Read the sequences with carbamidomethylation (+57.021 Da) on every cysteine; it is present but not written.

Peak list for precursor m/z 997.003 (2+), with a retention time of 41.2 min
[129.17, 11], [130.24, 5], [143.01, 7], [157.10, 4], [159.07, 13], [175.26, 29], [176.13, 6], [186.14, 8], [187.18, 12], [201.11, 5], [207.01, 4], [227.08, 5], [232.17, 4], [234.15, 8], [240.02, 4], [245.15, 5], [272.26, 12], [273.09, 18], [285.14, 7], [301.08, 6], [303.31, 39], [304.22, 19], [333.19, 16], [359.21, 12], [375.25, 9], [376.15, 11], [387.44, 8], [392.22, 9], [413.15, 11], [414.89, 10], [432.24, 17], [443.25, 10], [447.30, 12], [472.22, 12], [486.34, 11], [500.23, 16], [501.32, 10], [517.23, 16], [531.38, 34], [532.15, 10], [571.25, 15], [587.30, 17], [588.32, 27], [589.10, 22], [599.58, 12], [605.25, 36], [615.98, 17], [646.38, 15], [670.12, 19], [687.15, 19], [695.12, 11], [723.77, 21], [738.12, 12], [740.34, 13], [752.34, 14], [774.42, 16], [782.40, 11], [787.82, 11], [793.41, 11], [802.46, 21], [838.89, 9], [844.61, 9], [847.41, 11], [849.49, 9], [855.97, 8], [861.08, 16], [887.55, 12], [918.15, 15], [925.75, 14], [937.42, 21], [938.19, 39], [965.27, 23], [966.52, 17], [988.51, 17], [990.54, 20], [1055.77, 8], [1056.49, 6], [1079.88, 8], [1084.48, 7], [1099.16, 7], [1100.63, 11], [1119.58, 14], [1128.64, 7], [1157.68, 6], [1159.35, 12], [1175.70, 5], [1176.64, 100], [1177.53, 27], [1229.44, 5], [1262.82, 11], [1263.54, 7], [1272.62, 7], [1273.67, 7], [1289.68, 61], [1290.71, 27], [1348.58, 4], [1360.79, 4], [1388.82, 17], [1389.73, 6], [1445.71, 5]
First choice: SANFNAVIGESEKDVKER, 99%
Mods: none | Elemental formula: C84H137N25O31 | Calculated monoisotopic mass: 1991.9912 Da | Bonds covered: 13 of 17 | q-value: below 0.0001 | Source protein: Luciferase-like protein (MSMEI_5564, I7GFN4) | Residues: 235-252 | Organism: Mycolicibacterium smegmatis
Fragment assignments:
* 157.10 = y1-H2O
* 159.07 = b2
* 175.26 = y1
* 245.15 = a3
* 273.09 = b3
* 304.22 = y2
* 392.22 = a4
* 432.24 = y3
* 517.23 = b5-NH3
* 531.38 = y4
* 587.30 = b6-H2O
* 588.32 = b6-NH3
* 605.25 = b6
* 646.38 = y5
* 695.12 = y12^2
* 774.42 = y6
* 861.08 = y15^2
* 918.15 = y16^2
* 990.54 = y8
* 1119.58 = y9
* 1176.64 = y10
* 1177.53 = y10 iso1
* 1272.62 = y11-NH3
* 1273.67 = y11-NH3 iso1
* 1289.68 = y11
* 1290.71 = y11 iso1
* 1388.82 = y12
* 1389.73 = y12 iso1
* 1445.71 = b14-NH3

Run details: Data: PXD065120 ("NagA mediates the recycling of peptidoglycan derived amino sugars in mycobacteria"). Source organism: Mycolicibacterium smegmatis. Sample conditions: material: whole cells; medium: Middlebrook 7H9; time: mid-exponential phase (OD600 0.8); genotype: wild type. The digesting enzyme was trypsin. The mass spectrometer used for acquisition was Orbitrap Fusion. The fragment scans are low resolution (about ±0.5 m/z).